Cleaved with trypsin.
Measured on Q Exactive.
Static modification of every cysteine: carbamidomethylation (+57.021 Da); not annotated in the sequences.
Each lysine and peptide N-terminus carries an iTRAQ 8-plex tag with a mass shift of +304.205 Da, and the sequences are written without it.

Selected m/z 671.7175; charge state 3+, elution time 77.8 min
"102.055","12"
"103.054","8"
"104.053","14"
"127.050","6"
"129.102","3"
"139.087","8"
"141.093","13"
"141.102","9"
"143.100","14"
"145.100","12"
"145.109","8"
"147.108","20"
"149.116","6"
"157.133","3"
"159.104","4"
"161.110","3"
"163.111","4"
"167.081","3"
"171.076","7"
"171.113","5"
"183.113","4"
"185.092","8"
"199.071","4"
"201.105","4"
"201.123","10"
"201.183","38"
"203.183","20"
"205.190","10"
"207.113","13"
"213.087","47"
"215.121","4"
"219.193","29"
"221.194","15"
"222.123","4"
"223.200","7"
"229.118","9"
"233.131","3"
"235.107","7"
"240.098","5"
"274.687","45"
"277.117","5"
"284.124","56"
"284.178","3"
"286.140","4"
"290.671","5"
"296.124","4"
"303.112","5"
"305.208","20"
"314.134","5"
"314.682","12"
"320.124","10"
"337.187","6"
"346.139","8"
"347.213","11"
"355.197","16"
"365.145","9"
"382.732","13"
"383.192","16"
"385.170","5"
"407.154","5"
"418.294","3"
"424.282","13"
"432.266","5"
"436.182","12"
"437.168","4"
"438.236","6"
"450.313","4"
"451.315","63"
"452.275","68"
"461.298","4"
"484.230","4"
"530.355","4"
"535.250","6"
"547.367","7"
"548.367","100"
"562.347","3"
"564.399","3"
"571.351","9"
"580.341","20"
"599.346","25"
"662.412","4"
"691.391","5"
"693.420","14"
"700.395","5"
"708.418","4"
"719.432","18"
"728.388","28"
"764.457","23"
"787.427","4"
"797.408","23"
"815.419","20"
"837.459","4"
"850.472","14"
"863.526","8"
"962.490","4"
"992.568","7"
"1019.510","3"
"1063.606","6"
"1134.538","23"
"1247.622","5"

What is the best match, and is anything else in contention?
FQLAVEALEQEK (prob. 0.99)

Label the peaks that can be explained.
102.055 [E immonium], 424.282 [a1], 451.315 [y1], 452.275 [b1], 562.347 [y2-H2O], 580.341 [b2], 691.391 [y3-NH3], 693.420 [b3], 708.418 [y3], 764.457 [b4], 837.459 [y4], 863.526 [b5], 992.568 [b6], 1063.606 [b7]

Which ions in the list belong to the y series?
y1, y3 and y4.

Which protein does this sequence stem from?
Nestin (NES, P48681), residues 260 to 271.